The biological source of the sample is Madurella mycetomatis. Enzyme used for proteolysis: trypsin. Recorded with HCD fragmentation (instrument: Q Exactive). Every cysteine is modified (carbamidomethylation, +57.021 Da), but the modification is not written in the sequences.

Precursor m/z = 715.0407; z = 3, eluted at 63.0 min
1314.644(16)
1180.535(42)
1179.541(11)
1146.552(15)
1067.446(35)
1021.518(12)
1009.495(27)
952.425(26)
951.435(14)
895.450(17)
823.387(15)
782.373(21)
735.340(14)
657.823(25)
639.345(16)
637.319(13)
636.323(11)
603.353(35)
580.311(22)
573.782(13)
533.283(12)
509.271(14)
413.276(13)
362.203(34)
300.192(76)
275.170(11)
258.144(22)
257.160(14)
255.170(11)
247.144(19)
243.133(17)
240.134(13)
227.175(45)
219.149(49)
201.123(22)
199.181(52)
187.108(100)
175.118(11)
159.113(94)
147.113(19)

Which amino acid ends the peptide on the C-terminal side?
The residue is lysine (K).

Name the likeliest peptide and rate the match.
SVLLISTDPAHNLSDAFSQK - 99%

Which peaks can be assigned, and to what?
b2	187.108
a2	159.113
b3	300.192
internal LL-CO	199.181
internal LL	227.175
y3	362.203
y9	1009.495
y12++	657.823
y5	580.311
y2-NH3	258.144
internal IS	201.123
y7	782.373
y1	147.113
y8	895.450
y12	1314.644
y10	1146.552
y2-H2O	257.160
y4	509.271
b4	413.276
y10++	573.782
internal PAHNL	533.283
y2	275.170